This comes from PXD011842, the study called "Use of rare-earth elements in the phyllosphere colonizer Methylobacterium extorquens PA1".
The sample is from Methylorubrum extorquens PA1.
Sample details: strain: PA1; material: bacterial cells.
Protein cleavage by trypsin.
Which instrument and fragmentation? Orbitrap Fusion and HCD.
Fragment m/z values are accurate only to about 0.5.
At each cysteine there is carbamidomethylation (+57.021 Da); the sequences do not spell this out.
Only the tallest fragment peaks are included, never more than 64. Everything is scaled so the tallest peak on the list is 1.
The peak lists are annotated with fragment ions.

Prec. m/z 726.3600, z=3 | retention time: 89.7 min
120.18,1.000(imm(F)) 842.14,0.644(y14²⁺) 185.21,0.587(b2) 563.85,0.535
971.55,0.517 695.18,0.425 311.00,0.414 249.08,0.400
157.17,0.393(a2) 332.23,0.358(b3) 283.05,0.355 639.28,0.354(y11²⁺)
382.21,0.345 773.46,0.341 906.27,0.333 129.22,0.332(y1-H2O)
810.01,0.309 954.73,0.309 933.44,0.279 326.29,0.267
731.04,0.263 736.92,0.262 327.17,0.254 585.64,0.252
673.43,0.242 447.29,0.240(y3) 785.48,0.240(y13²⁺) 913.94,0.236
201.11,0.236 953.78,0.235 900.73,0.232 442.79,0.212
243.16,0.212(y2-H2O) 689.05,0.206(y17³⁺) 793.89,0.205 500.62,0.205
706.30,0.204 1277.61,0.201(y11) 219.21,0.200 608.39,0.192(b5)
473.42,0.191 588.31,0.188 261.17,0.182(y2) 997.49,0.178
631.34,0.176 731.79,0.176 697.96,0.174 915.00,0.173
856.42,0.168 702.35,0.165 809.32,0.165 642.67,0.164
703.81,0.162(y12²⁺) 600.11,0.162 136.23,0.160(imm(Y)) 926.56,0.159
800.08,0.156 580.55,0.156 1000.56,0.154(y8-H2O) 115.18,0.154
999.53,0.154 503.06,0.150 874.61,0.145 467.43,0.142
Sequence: IAFYLYETASSLHSFWNK, very high, 99%
PTMs: none | Calculated mass: 2176.0629 Da | Precursor mass error: -2.2 ppm | Intensity explained: 33% | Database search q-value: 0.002 | Protein's organism: Methylorubrum extorquens | Observed mass: 2176.058 Da | Stretches of unproven order: T8-F15, N17-K18